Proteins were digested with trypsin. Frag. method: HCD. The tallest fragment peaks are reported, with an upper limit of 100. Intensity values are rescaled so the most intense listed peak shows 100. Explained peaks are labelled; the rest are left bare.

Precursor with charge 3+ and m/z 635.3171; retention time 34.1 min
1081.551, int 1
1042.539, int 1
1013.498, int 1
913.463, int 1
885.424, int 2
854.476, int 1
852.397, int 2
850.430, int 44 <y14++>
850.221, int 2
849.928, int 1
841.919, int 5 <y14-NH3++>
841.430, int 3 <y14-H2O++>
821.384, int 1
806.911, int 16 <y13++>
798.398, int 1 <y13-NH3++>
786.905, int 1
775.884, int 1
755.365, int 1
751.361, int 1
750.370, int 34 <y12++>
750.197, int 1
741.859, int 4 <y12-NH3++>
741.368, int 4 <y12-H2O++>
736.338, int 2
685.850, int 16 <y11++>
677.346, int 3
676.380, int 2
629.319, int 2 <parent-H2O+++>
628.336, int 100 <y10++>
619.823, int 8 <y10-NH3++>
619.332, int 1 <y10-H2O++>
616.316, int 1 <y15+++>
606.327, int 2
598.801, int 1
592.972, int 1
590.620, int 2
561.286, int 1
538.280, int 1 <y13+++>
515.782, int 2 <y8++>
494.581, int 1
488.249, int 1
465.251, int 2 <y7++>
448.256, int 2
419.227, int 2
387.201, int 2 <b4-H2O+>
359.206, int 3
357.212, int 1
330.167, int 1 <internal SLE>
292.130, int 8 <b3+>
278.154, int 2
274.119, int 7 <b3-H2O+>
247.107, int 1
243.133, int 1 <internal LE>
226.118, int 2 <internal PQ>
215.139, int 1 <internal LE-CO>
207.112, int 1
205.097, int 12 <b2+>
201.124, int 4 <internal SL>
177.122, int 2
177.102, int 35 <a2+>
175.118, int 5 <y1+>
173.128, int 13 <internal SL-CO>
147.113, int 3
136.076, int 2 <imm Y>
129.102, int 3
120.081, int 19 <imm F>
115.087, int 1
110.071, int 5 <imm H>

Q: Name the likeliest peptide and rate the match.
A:
1. GFSLEDPQTHANRIYR (prob. 0.99)